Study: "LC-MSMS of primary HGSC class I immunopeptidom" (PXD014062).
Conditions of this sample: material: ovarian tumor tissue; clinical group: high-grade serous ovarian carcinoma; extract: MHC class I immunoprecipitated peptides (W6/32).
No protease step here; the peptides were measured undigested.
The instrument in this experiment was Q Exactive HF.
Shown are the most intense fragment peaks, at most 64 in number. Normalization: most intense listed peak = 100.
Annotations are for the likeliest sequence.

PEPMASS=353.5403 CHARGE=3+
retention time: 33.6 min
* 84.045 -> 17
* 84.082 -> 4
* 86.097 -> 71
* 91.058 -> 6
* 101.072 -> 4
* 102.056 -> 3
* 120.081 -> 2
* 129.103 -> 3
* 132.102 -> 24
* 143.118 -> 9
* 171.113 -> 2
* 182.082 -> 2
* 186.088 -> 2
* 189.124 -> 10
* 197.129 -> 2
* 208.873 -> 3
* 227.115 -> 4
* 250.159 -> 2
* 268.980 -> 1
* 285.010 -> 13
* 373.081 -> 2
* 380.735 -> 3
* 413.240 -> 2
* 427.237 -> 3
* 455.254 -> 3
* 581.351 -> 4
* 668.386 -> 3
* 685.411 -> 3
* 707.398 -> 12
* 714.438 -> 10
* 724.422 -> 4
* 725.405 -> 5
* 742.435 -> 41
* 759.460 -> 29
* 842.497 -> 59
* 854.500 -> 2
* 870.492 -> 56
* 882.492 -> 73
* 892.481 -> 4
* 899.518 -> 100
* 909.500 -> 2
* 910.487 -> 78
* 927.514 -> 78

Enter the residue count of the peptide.
It contains 10 residues.

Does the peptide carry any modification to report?
The answer is no.

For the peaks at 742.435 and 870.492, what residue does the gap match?
The difference is 128.057, which corresponds to glutamine (Q), residue mass 128.059.

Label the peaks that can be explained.
y1 132.102, y2 189.124, b4++ 250.159, b6 685.411, b7 742.435, b8 870.492, b9 927.514, y2-H2O 171.113, b2-NH3 227.115, b5-NH3 581.351, b6-NH3 668.386, b7-H2O 724.422, b7-NH3 725.405, b8-NH3++ 427.237, b9-H2O 909.500, b9-NH3 910.487, b9-H2O++ 455.254, a7 714.438, a8 842.497, a9 899.518, int. GQ 186.088, imm(Q-NH3) 84.045, imm(L/I) 86.097, imm(Q) 101.072

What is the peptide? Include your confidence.
1. SRVRVSGQGL: very high

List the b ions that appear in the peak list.
b4, b6, b7, b8 and b9.

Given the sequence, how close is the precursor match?
The error is -0.2 ppm, given a calculated m/z of 353.5404.

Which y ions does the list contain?
y1 and y2.

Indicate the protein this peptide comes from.
Filamin-A (FLNA, P21333), residues 2048 to 2057.